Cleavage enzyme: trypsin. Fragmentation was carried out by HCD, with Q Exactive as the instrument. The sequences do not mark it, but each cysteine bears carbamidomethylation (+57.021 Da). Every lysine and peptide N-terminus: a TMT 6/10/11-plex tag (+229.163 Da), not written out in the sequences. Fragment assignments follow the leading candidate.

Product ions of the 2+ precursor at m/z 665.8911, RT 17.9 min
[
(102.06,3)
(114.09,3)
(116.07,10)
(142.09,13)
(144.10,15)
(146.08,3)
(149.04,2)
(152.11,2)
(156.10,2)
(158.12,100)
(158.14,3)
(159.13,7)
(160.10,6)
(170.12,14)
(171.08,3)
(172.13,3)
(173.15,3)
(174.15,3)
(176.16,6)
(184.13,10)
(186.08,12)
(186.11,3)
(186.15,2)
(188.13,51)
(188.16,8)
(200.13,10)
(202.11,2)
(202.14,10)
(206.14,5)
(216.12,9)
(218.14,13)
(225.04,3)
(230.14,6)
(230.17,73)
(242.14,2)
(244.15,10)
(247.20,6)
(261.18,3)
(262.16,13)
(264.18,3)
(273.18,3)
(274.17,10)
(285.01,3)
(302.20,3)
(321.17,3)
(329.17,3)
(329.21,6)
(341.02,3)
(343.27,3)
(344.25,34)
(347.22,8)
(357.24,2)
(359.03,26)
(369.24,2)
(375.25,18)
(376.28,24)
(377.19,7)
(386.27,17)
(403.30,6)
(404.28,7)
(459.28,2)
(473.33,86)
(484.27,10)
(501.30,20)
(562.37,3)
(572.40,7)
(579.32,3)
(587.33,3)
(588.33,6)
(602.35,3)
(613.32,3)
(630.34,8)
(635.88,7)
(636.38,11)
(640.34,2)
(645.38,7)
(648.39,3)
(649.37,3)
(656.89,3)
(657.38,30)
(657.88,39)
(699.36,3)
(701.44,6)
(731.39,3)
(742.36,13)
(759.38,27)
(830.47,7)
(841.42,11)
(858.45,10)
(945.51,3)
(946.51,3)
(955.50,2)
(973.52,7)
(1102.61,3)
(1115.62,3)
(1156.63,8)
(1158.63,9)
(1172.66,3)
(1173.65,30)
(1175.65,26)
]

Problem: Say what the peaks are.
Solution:
376.28: y1 +K
473.33: y2 +P
572.40: y3 +V
701.44: y4 +E
945.51: y6 +DE
386.27: b1 +R
501.30: b2 +D
630.34: b3 +E
759.38: b4 +E
858.45: b5 +V
955.50: b6 +P
484.27: b2-NH3
613.32: b3-NH3
742.36: b4-NH3
841.42: b5-NH3
602.35: a3
731.39: a4
656.89: precursor-H2O++
657.38: precursor-NH3++
102.06: immonium E
230.17: whole tag
657.88: precursor-NH3++ M+1

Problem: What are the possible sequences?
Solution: RDEEVPK - 99%

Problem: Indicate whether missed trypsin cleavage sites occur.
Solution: Cleavage did not occur after R1; the total is 1.

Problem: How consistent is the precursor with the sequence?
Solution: We calculate m/z 665.8902, so the error is +1.4 ppm.

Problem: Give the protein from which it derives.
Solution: Titin (Ttn, A2ASS6), residues 34265 to 34271.

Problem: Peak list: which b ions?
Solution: b1, b2, b3, b4, b5 and b6.